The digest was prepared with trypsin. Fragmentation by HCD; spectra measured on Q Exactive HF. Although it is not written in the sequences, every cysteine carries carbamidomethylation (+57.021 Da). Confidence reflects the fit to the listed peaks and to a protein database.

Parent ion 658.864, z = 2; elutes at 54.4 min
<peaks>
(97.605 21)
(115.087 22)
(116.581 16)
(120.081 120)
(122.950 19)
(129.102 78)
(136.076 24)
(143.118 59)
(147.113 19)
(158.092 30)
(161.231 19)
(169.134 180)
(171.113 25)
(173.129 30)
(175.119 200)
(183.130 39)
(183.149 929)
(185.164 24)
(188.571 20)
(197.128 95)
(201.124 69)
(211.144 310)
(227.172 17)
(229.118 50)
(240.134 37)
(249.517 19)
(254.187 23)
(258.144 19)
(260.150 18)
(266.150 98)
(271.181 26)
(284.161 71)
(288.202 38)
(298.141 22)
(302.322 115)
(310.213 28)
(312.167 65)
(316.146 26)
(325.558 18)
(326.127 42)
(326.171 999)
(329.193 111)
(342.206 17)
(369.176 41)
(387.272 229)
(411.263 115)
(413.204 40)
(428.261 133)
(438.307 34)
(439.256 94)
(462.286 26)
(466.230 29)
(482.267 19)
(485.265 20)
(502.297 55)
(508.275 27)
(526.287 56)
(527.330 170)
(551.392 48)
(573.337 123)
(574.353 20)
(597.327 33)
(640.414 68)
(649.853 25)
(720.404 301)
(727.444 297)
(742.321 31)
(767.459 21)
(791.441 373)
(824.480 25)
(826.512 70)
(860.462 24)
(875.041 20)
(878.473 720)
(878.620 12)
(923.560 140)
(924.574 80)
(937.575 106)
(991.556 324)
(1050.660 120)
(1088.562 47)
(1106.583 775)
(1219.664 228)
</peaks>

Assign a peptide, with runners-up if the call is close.
PLDLSAFADVIR (99%)

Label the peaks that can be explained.
120.081: immonium F | 158.092: y1-NH3 | 173.129: internal LS-CO | 175.119: y1 | 183.149: a2 | 201.124: internal LS | 211.144: b2 | 229.118: internal LD | 288.202: y2 | 326.171: b3 | 387.272: y3 | 411.263: a4 | 439.256: b4 | 502.297: y4 | 508.275: b5-H2O | 526.287: b5 | 573.337: y5 | 597.327: b6 | 649.853: prec-H2O^2+ | 720.404: y6 | 791.441: y7 | 860.462: y8-H2O | 878.473: y8 | 991.556: y9 | 1106.583: y10 | 1219.664: y11
Apparently also in the isolation window: GISLEKPVLLPVSLVVPGR [z=3] - 171.113: b2 | 258.144: b3 | 329.193: y3 | 428.261: y4 | 527.330: y5 | 640.414: y6 | 727.444: y7 | 826.512: y8 | 937.575: b9 | 1050.660: b10